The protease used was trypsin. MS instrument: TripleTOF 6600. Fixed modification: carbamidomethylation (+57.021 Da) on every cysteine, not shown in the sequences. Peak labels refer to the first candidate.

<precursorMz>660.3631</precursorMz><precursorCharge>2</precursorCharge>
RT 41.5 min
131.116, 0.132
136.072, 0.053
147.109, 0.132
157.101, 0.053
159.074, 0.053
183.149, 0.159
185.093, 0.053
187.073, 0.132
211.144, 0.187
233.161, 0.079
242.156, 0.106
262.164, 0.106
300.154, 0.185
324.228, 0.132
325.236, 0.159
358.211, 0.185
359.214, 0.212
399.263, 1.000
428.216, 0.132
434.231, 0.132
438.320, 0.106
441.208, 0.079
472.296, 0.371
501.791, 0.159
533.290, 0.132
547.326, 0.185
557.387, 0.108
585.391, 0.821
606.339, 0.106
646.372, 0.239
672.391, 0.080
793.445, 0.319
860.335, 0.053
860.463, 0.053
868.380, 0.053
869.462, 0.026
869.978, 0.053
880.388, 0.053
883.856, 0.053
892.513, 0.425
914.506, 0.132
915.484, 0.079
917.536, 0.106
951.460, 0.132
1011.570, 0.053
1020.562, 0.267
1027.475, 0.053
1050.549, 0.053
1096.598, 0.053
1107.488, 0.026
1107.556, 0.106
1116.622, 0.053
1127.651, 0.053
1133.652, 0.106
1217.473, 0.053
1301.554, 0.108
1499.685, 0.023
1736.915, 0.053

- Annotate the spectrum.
  a2 at 159.074, b2 at 187.073, b3 at 300.154, b4 at 428.216, y4 at 434.231, y9-H2O²⁺ at 501.791, y5 at 533.290, y6 at 646.372, y7 at 793.445, b8-NH3 at 869.462, y8 at 892.513, y9 at 1020.562, y10-NH3 at 1116.622, y10 at 1133.652

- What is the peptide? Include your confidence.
  DALQVFLVEASK
Confidence: confident, 99%

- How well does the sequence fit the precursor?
  The theoretical m/z is 660.3639, which gives an error of -1.2 ppm.

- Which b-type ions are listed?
  b2, b3 and b4.